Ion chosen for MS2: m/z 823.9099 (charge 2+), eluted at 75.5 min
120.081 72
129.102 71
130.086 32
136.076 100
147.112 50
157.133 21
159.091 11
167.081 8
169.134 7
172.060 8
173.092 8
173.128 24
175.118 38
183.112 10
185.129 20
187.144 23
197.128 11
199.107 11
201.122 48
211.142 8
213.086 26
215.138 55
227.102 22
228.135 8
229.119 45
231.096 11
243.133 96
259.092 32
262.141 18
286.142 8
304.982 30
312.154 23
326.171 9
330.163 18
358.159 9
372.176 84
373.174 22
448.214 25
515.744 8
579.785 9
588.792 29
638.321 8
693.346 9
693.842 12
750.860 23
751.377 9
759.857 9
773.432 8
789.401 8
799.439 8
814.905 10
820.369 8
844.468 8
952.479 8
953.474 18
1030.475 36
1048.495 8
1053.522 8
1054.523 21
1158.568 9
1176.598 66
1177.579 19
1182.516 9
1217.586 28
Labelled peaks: 147.112 (y1); 262.141 (y2); 588.792 (y10++); 638.321 (y11++); 243.133 (b2); 372.176 (b3); 129.102 (y1-H2O); 130.086 (y1-NH3); 373.174 (y3-H2O); 1158.568 (y10-H2O); 579.785 (y10-H2O++); 693.842 (y12-H2O++); 215.138 (a2); 814.905 (parent-H2O++); 326.171 (int EVP); 358.159 (int EEV)
Rank 1: IEEVPELPLVVEDK with a calcium ion in place of two protons (+37.947 Da); the site is not settled (0.40)
Measured neutral mass: 1645.805 Da

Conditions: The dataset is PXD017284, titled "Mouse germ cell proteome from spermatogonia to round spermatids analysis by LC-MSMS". Derived from Mus musculus. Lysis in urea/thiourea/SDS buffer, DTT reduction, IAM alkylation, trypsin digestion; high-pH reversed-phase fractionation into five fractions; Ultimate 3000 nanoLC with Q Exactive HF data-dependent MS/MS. Sample conditions: material: male germ cells; fraction: fraction 1. Enzymatic digestion was performed using trypsin. Instrument: Q Exactive HF, HCD.